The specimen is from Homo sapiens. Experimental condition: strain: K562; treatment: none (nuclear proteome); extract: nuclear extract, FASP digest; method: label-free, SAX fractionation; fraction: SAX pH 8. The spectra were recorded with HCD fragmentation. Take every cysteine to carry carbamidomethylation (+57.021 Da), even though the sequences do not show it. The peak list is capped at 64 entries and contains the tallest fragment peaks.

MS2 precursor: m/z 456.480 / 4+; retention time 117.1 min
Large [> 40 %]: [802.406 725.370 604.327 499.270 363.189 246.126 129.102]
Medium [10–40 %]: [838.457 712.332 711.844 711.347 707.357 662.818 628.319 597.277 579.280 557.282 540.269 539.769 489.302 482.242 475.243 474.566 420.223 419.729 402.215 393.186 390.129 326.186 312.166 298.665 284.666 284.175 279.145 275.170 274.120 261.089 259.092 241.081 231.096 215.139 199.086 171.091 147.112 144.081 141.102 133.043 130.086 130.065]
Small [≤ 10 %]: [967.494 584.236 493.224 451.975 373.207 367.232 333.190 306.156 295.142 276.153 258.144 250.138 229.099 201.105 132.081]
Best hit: CLKPPMEELPAHSWK
Reliability: 99%
Other candidates: none
Modified residues: only the fixed ones
Elemental formula: C82H127N21O22S2
Protein: Histone-lysine N-methyltransferase 2D (KMT2D, O14686)
Location: 302-316
Species: Homo sapiens
Assigned peaks: 129.102 = y1-18, 130.086 = y1-17, 133.043 = a1, 147.112 = y1, 201.105 = int. PM-28, 229.099 = int. PM, 231.096 = int. EE-28, 241.081 = int. EE-18, 246.126 = a2, 250.138 = b4^2, 259.092 = int. EE, 261.089 = int. ME, 274.120 = b2, 279.145 = y4^2, 298.665 = b5^2, 306.156 = int. PAH, 333.190 = y2, 363.189 = y6^2, 390.129 = int. MEE, 393.186 = int. PAHS, 402.215 = b3, 419.729 = y7^2, 420.223 = y3, 451.975 = prec-18^4, 474.566 = y12^3, 475.243 = y8-18^2, 482.242 = b4-17, 493.224 = b8^2, 499.270 = b4, 539.769 = y9-18^2, 557.282 = y4, 584.236 = int. PPMEE, 628.319 = y5, 662.818 = y11^2, 707.357 = y6-18, 711.347 = y12^2, 711.844 = y12^2 isotope, 725.370 = y6, 838.457 = y7, 967.494 = y8